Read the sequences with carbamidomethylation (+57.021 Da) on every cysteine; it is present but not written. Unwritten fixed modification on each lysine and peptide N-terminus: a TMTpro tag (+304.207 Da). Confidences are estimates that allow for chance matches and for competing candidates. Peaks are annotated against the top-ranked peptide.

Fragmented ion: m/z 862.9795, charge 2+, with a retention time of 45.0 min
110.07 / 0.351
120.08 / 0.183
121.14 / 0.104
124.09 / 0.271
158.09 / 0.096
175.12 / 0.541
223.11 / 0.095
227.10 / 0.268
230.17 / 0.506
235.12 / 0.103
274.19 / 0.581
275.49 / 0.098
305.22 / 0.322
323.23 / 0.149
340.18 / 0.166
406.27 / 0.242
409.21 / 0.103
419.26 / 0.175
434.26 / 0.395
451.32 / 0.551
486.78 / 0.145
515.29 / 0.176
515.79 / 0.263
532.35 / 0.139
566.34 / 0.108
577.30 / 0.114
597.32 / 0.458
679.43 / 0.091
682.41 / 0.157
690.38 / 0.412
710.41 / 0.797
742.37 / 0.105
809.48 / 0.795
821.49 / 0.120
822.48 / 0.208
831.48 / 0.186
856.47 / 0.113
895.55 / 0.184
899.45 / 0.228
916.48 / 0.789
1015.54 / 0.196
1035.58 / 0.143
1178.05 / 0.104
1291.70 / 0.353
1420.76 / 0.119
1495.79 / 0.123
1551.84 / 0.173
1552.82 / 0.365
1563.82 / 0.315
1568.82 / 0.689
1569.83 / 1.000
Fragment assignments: {"y1": 175.12, "y2": 274.19, "y5": 577.30, "y6": 690.38, "y8": 916.48, "y9": 1015.54, "y11": 1291.70, "b1": 434.26, "b2": 597.32, "b3": 710.41, "b4": 809.48, "b6": 1035.58, "y1-NH3": 158.09, "y8-NH3": 899.45, "a1": 406.27, "a3": 682.41, "internal PE": 227.10, "cleaved tag": 305.22}
Top hit: EYLVPELSSEVR, probability 99%
Monoisotopic mass: 1723.9317 Da | Explained intensity: 48% | Bond coverage: 8 of 11 | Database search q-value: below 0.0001 | Protein match: Glutamyl-tRNA(Gln) amidotransferase subunit A, mitochondrial (Qrsl1, Q9CZN8) | Protein positions: 280-291 | Organism: Mus musculus | Stretches of unproven order: P5-E6, S8-E10

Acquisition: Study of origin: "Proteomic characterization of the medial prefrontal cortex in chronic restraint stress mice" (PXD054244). The sample under study is from Mus musculus. Conditions of this sample: material: medial prefrontal cortex. The digesting enzyme was trypsin. The measurements were made on Orbitrap Fusion Lumos.